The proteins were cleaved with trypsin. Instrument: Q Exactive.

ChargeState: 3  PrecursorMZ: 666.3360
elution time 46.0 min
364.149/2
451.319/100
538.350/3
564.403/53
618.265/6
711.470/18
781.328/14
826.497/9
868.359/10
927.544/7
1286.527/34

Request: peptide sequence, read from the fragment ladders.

At charge 3+, a precursor m/z of 666.3360 gives a neutral mass of 1995.986 Da.

y series, C-terminal residue first, counted from water plus a proton (19.018):
y1 451.319: +432.301 = K(+304.21)
y2 564.403: +113.084 = L/I
y3 711.470: +147.067 = F
y4 826.497: +115.027 = D
y5 927.544: +101.047 = T
Subtracting the last y ion from MH+: 1069.45 = a gap (residues unknown)

The b ladder begins at 1.007 (a proton) and is read from the N-terminus:
b(n) 618.265: +617.258 = a gap (residues unknown)
b(n) 781.328: +163.063 = Y
b(n) 868.359: +87.031 = S
b(n) 1286.527: +418.168 = a gap (residues unknown)
From the last b ion to the whole peptide (MH+, less water): 692.46 = a gap (residues unknown)

Between the cleavages of b 868.359 and y 927.544, by the precursor mass: 202.10 = perhaps T + T

What the steps support is [gap 617.258]YS[gap 202.10]TDFLK(+304.21); they leave the rest open. Each L may be isoleucine.

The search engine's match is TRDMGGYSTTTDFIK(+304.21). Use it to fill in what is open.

Gap 617.258 -> TRDMGG (617.259)
Gap 202.10 -> TT (202.095)
The whole peptide comes to 1995.990 Da, against 1995.986 measured.

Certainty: firm
Interpreted peaks:
451.32 y1
564.40 y2
711.47 y3
826.50 y4
927.54 y5
618.27 b6
781.33 b7
868.36 b8
1286.53 b12
364.15 TDF internal